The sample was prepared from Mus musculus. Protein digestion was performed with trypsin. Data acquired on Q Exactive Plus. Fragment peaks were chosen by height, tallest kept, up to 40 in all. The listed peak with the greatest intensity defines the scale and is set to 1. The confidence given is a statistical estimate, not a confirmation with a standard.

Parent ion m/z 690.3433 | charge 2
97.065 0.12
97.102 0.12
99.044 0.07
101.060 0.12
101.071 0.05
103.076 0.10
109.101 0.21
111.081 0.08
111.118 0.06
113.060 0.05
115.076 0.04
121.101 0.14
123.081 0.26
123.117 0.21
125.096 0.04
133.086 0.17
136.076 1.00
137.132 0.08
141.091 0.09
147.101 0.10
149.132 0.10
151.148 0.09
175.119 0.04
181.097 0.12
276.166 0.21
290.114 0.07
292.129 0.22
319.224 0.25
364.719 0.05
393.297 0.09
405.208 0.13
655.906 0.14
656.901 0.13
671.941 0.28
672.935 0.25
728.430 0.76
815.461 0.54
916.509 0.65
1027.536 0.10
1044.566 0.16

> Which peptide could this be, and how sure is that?
GDYQTSPLLETR (99%)

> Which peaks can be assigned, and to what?
175.119: y1
276.166: y2
405.208: y3
728.430: y6
364.719: y6++
815.461: y7
916.509: y8
1044.566: y9
1027.536: y9-NH3
292.129: internal YQ
101.071: imm Q
136.076: imm Y